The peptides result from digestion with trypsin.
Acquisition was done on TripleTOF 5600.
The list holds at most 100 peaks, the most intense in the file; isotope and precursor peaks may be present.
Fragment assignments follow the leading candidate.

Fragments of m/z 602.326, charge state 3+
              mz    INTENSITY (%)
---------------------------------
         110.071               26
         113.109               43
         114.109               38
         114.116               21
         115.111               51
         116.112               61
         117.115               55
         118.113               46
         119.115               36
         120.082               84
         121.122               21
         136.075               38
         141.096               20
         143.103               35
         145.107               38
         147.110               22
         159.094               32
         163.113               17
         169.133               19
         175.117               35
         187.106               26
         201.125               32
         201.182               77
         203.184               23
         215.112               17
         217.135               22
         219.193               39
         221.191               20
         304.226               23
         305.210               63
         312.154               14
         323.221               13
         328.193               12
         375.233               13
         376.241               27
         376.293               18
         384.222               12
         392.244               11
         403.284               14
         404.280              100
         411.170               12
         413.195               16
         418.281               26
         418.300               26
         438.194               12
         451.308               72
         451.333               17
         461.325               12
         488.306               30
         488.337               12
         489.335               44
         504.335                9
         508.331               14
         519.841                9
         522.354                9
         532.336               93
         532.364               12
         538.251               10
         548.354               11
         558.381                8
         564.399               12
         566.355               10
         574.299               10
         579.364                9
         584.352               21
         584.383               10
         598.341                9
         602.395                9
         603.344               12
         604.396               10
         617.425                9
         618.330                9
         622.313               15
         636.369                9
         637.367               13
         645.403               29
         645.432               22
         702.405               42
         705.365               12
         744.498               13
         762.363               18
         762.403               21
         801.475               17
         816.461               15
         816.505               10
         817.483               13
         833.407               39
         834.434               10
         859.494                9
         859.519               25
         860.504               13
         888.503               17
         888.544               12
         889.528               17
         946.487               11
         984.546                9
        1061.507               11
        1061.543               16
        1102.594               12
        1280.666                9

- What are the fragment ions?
  y1 +R = 175.117; y3 +IS = 375.233; y5 +EN = 618.330; y6 +S = 705.365; y7 +G = 762.363; y8 +A = 833.407; y9 +L = 946.487; y10 +D = 1061.507; b1 +(+304.21)-L = 418.300; b2 +N = 532.336; b3 +L = 645.432; b4 +V = 744.498; b5 +D = 859.519; a2 = 504.335; a3 = 617.425; cleaved tag = 305.210; tag reporter = 113.109; tag reporter = 114.109; tag reporter = 114.116; tag reporter = 115.111; tag reporter = 116.112; tag reporter = 117.115; tag reporter = 118.113; tag reporter = 119.115; tag reporter = 121.122

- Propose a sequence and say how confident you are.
  1) (+304.21)-LNLVDLAGSENISR (99%)